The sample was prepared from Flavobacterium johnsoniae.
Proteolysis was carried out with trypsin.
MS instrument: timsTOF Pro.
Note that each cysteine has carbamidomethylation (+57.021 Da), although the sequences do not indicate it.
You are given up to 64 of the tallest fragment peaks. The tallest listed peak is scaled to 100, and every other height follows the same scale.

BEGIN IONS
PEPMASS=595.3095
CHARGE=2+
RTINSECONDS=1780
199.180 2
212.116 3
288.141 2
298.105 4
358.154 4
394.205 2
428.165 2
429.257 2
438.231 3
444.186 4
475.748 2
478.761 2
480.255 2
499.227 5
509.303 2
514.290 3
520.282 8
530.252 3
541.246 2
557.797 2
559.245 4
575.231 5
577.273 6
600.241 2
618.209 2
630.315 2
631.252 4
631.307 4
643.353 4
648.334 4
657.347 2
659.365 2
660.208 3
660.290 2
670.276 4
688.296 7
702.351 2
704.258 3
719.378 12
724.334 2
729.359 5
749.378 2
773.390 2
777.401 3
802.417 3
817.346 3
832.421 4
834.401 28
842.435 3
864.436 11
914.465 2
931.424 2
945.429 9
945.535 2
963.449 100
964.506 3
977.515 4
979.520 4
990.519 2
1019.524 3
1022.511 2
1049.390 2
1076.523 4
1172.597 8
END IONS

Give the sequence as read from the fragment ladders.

At charge 2+, a precursor m/z of 595.3095 gives a neutral mass of 1188.604 Da.

For the y series, read from the C-terminus and start from water plus a proton (19.018):
y 520.282: +501.264 = a stretch that the mass alone does not identify
y 648.334: +128.052 = Q
y 719.378: +71.044 = A
y 834.401: +115.023 = D
y 963.449: +129.048 = E
y 1076.523: +113.074 = L/I
Intact peptide (MH+) less the final y ion: 113.09 = L/I

That gives LLEDAQ[gap 501.264]; these steps do not settle the rest. Each L may be isoleucine.

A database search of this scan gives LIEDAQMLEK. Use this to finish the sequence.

501.264: MLEK, 501.262 by calculation
The peptide's calculated mass is 1188.606 Da.

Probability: 0.99
Peak annotations: 199.180 = a2+, 520.282 = y4+, 530.252 = y9-NH3++, 631.307 = y5-NH3+, 648.334 = y5+, 702.351 = y6-NH3+, 719.378 = y6+, 834.401 = y7+, 914.465 = b8+, 945.429 = y8-H2O+, 963.449 = y8+, 1076.523 = y9+